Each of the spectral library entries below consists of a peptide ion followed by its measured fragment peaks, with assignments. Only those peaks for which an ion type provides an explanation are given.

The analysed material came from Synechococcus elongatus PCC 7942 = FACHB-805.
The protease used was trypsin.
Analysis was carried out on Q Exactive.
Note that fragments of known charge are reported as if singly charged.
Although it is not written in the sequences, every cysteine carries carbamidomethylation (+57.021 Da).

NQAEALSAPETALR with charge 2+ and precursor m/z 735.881
158.09 13 "y1-NH3"
175.12 28 "y1"
201.09 7 "int. AE"
201.12 6 "int. LS"
215.11 4 "a2"
226.08 42 "b2-NH3"
243.11 100 "b2"
272.13 5 "int. AEA"
297.12 19 "b3-NH3"
314.15 40 "b3"
329.14 6 "int. QAE"
443.19 8 "b4"
460.29 8 "y4"
514.22 9 "b5"
669.36 5 "y6-NH3"
686.38 43 "y6"
757.42 24 "y7"
844.45 83 "y8"
939.52 5 "y9-H2O"
957.54 43 "y9"
1028.58 34 "y10"
1157.61 27 "y11"
1228.65 37 "y12"
Match probability: 0.99